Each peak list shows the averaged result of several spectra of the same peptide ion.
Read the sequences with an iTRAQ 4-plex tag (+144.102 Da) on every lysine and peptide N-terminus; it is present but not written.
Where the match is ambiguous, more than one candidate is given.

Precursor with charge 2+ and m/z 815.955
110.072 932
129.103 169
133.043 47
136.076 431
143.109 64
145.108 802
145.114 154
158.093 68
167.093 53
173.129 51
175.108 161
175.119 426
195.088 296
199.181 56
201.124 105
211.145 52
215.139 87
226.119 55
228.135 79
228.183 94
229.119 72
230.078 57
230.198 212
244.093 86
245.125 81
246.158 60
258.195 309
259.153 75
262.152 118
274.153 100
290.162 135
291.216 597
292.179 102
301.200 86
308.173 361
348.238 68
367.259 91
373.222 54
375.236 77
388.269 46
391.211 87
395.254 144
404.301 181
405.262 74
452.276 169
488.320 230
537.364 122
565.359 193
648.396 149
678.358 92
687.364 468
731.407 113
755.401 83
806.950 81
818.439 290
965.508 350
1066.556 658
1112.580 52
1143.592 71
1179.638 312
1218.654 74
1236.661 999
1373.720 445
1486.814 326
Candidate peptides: {"LHGLTFSNELISR": "near certain, 99%"}
Elemental formula: C70[13C]3H119N20[15N]O21; Share of listed intensity explained: 72%; Backbone bonds with an ion: 11 of 12; Order taken from the database: N8-E9
What each peak is: 175.119 = y1 +R, 262.152 = y2 +S, 375.236 = y3 +I, 488.320 = y4 +L, 731.407 = y6 +NE, 818.439 = y7 +S, 965.508 = y8 +F, 1066.556 = y9 +T, 1179.638 = y10 +L, 1236.661 = y11 +G, 1373.720 = y12 +H, 687.364 = y12²⁺, 258.195 = b1 +L, 395.254 = b2 +H, 452.276 = b3 +G, 565.359 = b4 +L, 1143.592 = b9, 158.093 = y1-NH3, 245.125 = y2-NH3, 1218.654 = y11-H2O, 678.358 = y12-H2O²⁺, 648.396 = b5-H2O, 230.198 = a1, 367.259 = a2, 537.364 = a4, 806.950 = precursor-H2O²⁺, 167.093 = HG-CO internal, 173.129 = IS-CO internal, 195.088 = HG internal, 201.124 = IS internal, 215.139 = LT internal, 244.093 = NE internal, 308.173 = HGL internal, 110.072 = immonium H, 145.108 = cleaved tag

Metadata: Sampled organism(s): Plasmodium falciparum. Which fragmentation method? HCD.